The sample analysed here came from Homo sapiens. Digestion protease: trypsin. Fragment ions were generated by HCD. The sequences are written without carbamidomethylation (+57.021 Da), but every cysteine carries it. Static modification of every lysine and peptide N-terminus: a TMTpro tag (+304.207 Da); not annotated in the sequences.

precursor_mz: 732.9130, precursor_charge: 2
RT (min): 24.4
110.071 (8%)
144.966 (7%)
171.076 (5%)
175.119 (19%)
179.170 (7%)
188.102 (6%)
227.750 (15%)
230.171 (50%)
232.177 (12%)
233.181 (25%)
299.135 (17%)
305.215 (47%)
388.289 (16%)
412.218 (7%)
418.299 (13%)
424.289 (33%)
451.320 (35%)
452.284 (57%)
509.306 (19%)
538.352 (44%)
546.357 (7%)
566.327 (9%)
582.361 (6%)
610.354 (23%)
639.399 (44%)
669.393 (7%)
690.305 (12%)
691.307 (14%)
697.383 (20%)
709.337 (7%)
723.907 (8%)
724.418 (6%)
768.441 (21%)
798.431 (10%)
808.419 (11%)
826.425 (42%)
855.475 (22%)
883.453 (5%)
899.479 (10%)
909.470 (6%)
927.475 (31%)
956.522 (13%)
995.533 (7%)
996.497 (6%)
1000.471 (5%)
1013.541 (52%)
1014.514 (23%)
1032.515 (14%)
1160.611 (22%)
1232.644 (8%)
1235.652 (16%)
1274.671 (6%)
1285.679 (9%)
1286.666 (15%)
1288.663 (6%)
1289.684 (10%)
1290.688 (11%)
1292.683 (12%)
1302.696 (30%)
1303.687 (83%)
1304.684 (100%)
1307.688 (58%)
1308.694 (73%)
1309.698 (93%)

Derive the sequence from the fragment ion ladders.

The precursor at m/z 732.9130 with charge 2+ has a neutral mass of 1463.811 Da.

Start at 19.018 (water plus a proton) and follow the y series from the C-terminus:
y1 451.320: +432.302 = K(+304.21)
y2 538.352: +87.032 = S
y3 639.399: +101.047 = T
y4 768.441: +129.042 = E
y5 855.475: +87.034 = S
y6 956.522: +101.047 = T
y7 1013.541: +57.019 = G
Spacing between the final y ion and MH+: 451.28 = F with the terminal +304.21

b series, read from the N-terminus, starting from a proton (1.007):
b1 452.284: +451.277 = F with the terminal +304.21
b2 509.306: +57.022 = G
b3 610.354: +101.048 = T
b4 697.383: +87.029 = S
b5 826.425: +129.042 = E
b6 927.475: +101.050 = T
b7 1014.514: +87.039 = S
Last b ion to whole peptide (MH+, less water): 432.29 = K(+304.21)

The match is FGTSETSK (calculated mass 1463.812 Da).

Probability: 99%
Annotation:
intact tag: 305.215
a1: 424.289
y1: 451.320
b1: 452.284
b2: 509.306
y2: 538.352
a3: 582.361
b3: 610.354
y3: 639.399
a4: 669.393
b4: 697.383
prec-18^2: 723.907
y4: 768.441
a5: 798.431
b5-18: 808.419
b5: 826.425
y5: 855.475
a6: 899.479
b6-18: 909.470
b6: 927.475
y6: 956.522
y7-18: 995.533
b7-18: 996.497
y7: 1013.541
b7: 1014.514